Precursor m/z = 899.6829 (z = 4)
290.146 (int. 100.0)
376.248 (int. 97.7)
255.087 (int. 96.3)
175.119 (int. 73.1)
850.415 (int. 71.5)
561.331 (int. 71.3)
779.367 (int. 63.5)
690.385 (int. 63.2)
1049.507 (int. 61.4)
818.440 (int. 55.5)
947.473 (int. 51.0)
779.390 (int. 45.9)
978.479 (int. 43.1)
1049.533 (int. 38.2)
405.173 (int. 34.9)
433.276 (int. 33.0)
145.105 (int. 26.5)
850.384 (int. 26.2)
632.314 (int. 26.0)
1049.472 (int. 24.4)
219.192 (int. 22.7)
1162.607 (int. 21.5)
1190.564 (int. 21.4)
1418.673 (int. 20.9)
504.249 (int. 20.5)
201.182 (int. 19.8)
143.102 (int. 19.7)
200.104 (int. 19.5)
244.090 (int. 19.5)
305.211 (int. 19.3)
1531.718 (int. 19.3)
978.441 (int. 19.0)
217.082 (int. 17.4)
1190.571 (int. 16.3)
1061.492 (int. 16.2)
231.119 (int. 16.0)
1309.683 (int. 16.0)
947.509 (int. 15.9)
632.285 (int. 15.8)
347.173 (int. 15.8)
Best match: [iTRAQ8plex]-AGQEQENEGGNIFSGFTSEFLAQAFQVDDR [high]
Molecular formula: C149[13C]7H231N42[15N]O55 | Calculated mass: 3594.6806 Da | Mass error: +6.1 ppm | Intensity explained: 65% | Bonds covered: 17 of 29 | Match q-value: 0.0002 | Neutral mass: 3594.702 Da | Residues whose order the peaks leave open: N7-E8, G9-I12, F13-F20, F25-Q26
Assignments:
* 290.146 = y2
* 376.248 = b1
* 175.119 = y1
* 850.415 = y7
* 561.331 = b3
* 779.367 = y6
* 690.385 = b4
* 1049.507 = y9
* 818.440 = b5
* 947.473 = b6
* 978.479 = y8
* 405.173 = y3
* 433.276 = b2
* 1162.607 = y10
* 1190.564 = b8
* 504.249 = y4
* 200.104 = int(AQ)
* 1531.718 = b12
* 217.082 = int(SE)
* 347.173 = int(QAF)

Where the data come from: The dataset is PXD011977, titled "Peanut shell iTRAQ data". The sample derives from Arachis hypogaea. The sample: run type: fraction series; material: shell; extract: high-pH reversed-phase peptide fraction; itraq channels: mixed treatment conditions. Digestion of the proteins employed trypsin. Run on TripleTOF 5600.